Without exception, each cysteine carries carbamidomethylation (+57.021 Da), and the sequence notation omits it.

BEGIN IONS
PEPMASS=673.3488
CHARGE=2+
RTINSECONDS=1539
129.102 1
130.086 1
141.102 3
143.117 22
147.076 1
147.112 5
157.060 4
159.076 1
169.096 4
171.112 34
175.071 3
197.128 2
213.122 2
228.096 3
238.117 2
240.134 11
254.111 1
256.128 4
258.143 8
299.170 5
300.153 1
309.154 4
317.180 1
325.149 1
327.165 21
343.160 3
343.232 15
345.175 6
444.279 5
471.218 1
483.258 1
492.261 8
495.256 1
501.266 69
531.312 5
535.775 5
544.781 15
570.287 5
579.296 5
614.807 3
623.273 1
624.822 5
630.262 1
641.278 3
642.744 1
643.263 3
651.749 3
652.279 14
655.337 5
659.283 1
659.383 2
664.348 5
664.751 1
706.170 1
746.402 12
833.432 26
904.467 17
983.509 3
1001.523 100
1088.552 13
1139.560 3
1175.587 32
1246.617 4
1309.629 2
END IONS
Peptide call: VASSPASSQSTPVK - 99%
Mods: none | Elemental formula: C56H96N16O22 | Error: -4.1 ppm | Intensity explained: 88% | Backbone bonds with an ion: 11 of 13 | Taxon: Homo sapiens | Precursor neutral mass: 1344.683 Da
Assignments:
y1-H2O	129.102
y1-NH3	130.086
internal PA-CO	141.102
a2	143.117
internal SS-CO	147.076
y1	147.112
internal SS-H2O	157.060
internal AS	159.076
internal PA	169.096
b2	171.112
internal SS	175.071
internal PV	197.128
internal SPA-H2O	238.117
b3-H2O	240.134
internal SPA	256.128
b3	258.143
a4	317.180
b4-H2O	327.165
internal ASSP	343.160
y3	343.232
b4	345.175
y4	444.279
internal PASSQ	471.218
y10-H2O(2+)	492.261
b6-H2O	495.256
y10(2+)	501.266
y5	531.312
y11-H2O(2+)	535.775
y11(2+)	544.781
y12-H2O(2+)	579.296
y13-H2O(2+)	614.807
p-H2O(2+)	664.348
y7	746.402
y8	833.432
y9	904.467
y10-H2O	983.509
y10	1001.523
y11	1088.552
y12	1175.587
y13	1246.617

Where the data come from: The sample comes from Homo sapiens. Proteolysis was carried out with trypsin. Method used for fragmentation: HCD.